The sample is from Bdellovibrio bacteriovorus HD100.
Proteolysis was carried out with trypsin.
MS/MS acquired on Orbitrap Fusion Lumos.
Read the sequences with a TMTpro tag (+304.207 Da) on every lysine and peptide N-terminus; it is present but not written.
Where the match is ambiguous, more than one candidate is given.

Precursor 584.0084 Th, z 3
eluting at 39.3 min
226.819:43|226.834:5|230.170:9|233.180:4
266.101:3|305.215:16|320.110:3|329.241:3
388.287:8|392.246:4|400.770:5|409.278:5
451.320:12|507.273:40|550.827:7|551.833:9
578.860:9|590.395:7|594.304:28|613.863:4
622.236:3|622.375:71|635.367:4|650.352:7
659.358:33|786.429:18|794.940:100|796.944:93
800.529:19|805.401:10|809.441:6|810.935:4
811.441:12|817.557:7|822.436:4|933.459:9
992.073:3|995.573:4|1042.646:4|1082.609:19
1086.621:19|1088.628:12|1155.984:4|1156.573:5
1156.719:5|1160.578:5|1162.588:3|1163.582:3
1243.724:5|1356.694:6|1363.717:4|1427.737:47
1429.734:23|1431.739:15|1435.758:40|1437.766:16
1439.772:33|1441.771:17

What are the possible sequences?
SDSPNQPLRK 0.99

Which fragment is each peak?
mz,ion
305.215,tag ion
392.246,b_1
400.770,y_4-17^2
409.278,y_4^2
451.320,y_1
507.273,b_2
578.860,y_7^2
590.395,y_2-17
594.304,b_3
613.863,y_8-17^2
622.375,y_8^2
650.352,b_9^2
800.529,y_4-17
805.401,b_5
817.557,y_4
933.459,b_6
1156.719,y_7

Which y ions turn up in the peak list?
y1, y4, y7 and y8.

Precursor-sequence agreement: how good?
Computed m/z 584.0083, giving +0.2 ppm error.

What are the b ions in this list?
b1, b2, b3, b5, b6 and b9.

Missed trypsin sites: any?
1 skipped, after R9.